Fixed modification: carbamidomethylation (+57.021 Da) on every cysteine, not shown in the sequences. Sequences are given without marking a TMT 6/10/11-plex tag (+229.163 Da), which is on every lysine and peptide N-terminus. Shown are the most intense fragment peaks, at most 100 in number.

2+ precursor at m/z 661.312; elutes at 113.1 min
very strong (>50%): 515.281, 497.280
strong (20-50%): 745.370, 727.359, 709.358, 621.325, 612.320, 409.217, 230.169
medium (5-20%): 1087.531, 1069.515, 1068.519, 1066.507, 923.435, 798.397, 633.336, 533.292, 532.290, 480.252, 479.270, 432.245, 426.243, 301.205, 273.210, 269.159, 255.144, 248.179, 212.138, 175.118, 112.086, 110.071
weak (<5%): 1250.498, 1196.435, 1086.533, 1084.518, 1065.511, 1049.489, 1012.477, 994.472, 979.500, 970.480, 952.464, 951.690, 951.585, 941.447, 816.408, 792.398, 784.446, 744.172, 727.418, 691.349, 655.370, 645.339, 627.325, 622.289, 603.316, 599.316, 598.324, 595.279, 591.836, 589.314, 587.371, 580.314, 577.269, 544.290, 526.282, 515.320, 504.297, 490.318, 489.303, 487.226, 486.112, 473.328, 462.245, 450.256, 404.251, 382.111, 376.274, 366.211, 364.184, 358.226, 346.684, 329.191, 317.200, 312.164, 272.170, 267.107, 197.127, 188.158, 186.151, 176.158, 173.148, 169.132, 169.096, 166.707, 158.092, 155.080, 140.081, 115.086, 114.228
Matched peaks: 112.086 is imm(R-NH3); 155.080 is int. PG; 158.092 is y1-NH3+; 169.096 is int. AP; 175.118 is y1+; 230.169 is cleaved tag; 255.144 is y2-NH3+; 272.170 is y2+; 273.210 is a1+; 301.205 is b1+; 312.164 is y3-NH3+; 329.191 is y3+; 404.251 is a2+; 409.217 is y4-NH3+; 426.243 is y4+; 432.245 is b2+; 480.252 is y5-NH3+; 497.280 is y5+; 515.281 is b3-H3PO4+; 595.279 is y6-NH3+; 612.320 is parent-H3PO4++; 691.349 is y7-H2O+; 709.358 is y7+; 727.359 is b5-H3PO4+; 792.398 is y8-H3PO4+; 798.397 is b6-H3PO4+; 923.435 is y9-H3PO4+; 952.464 is b8-H3PO4+
Candidate: AMT[Phospho]PDAPGPR
Est. probability: 99%
Modified residues: phosphorylation on T3
Molecular formula: C50[13C]4H90N14[15N]O19PS
Theoretical neutral mass: 1320.6100 Da
Explained intensity: 62%
Cleavages seen: 8 of 9
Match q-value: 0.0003
Precursor neutral mass: 1320.609 Da
Order taken from the database: P4-D5

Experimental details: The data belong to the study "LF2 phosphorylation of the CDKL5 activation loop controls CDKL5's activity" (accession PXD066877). The biological material was derived from Chlamydomonas reinhardtii. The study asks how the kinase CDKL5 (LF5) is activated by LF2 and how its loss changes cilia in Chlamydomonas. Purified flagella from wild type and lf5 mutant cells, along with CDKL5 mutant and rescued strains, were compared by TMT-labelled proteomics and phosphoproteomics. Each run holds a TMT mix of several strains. Conditions of this sample: method: TMT 6-plex, Q Exactive Plus. Protease for the digest: trypsin. Fragmentation type: HCD.